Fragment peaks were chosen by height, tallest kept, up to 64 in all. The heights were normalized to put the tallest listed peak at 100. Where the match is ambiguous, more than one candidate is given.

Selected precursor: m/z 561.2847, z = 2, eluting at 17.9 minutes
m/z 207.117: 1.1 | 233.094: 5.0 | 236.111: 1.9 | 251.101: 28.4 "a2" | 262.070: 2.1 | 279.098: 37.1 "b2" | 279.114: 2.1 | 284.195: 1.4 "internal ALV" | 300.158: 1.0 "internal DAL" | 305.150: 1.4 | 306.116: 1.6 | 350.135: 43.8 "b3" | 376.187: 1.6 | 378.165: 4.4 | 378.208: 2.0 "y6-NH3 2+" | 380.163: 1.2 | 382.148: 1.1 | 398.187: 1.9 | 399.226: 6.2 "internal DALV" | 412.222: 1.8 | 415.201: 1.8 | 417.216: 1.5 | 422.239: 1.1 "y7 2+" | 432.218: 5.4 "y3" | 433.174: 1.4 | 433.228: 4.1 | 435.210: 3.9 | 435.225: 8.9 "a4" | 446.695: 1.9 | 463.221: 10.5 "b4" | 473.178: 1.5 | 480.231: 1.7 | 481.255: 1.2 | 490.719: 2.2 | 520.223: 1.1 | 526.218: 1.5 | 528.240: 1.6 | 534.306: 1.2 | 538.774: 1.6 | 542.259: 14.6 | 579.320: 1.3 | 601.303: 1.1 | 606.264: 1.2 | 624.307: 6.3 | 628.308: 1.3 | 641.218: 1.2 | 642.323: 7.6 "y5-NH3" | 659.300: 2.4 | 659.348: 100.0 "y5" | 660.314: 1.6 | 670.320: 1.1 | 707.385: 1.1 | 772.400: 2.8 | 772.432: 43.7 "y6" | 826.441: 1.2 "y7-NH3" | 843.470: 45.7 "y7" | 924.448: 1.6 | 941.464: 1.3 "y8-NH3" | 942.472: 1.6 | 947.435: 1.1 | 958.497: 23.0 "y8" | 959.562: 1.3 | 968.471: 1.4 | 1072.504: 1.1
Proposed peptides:
- YDALVQQER, 99%
Chemical formula: C48H76N14O17
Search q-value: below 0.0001
Source protein: Sugar-binding transcriptional regulator, LacI family (BruAb1_1618, Q57BP6)
Location: 67-75
Species: Brucella abortus
Precursor neutral mass: 1120.555 Da
Residues the ladder does not order: V5-Q6, Q7-R9

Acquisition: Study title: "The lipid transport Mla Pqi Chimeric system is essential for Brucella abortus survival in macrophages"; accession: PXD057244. Species: Brucella abortus. Conditions of this sample: material: cell lysate; extract: Strep-tag affinity pull-down of MpcA (MagStrep XT beads). Protease for the digest: trypsin. Spectra were acquired on timsTOF Pro.